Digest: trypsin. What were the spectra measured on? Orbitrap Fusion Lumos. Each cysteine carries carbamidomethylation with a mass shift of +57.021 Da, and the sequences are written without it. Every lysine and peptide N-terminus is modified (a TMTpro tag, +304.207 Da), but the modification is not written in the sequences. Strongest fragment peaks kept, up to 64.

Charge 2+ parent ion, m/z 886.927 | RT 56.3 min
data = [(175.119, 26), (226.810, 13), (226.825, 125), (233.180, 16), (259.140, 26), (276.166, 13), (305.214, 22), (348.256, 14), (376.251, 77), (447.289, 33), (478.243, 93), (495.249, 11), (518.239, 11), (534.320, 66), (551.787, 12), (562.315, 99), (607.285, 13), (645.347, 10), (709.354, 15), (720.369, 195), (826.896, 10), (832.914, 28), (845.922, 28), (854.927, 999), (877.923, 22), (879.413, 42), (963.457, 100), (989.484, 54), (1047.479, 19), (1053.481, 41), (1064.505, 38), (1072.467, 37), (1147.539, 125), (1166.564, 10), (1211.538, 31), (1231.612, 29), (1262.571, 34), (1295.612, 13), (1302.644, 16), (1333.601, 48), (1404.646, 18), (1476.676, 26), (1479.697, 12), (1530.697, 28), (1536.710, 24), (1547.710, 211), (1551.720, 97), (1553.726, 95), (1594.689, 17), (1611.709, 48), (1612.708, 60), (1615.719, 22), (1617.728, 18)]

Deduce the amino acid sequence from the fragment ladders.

The neutral mass is 1771.839 Da for the 2+ precursor at m/z 886.927.

Beginning at water plus a proton (19.018), read the y ions from the C-terminus:
y1 175.119: +156.101 = R
y2 276.166: +101.047 = T
y4 478.243: +202.077 = possibly A + M, or D + S, or T + T
y5 607.285: +129.042 = E
y6 720.369: +113.084 = L/I
y(n) 963.457: +243.088 = possibly D + Q, or E + N, or G + W
y(n) 1064.505: +101.048 = T
y(n) 1211.538: +147.033 = M(+15.99)
Delta (MH+ - last y): 561.31 = possibly A + W, or C(+57.02) + P, or E + Q, after taking off the terminal +304.21

Stepping through the b ions from the N-terminus, beginning from a proton (1.007):
b1 376.251: +375.244 = A with the terminal +304.21
b2 447.289: +71.038 = A
b3 562.315: +115.026 = D
b4 709.354: +147.039 = M(+15.99)
b(n) 1053.481: +344.127 = a gap, left open
b(n) 1166.564: +113.083 = L/I
b(n) 1295.612: +129.048 = E

These steps get as far as AADM(ox)T[gap 243.088]LE[gap 202.077]TR, leaving the gaps open. I and L are not distinguished.

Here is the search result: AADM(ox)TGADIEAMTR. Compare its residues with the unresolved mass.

GAD accounts for the 243.088 gap (calc. 243.086).
AM accounts for the 202.077 gap (calc. 202.078).
Whole peptide: calculated 1771.841 Da, measured 1771.839.

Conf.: 99%
Peak identities: [(854.927, "precursor-CH4SO^2"), (720.369, "y6"), (1147.539, "y11-CH4SO"), (963.457, "y9"), (562.315, "b3"), (478.243, "y4"), (376.251, "b1"), (534.320, "a3"), (989.484, "b8-CH4SO"), (1333.601, "y13-CH4SO"), (1053.481, "b8"), (1064.505, "y10"), (1262.571, "y12-CH4SO"), (447.289, "b2"), (1211.538, "y11"), (1231.612, "b10-CH4SO"), (259.140, "y2-NH3"), (175.119, "y1"), (305.214, "tag ion"), (877.923, "precursor-H2O^2"), (1047.479, "y10-NH3"), (1302.644, "b11-CH4SO"), (709.354, "b4"), (348.256, "a1"), (607.285, "y5"), (1295.612, "b10"), (276.166, "y2"), (645.347, "b4-CH4SO"), (1166.564, "b9")]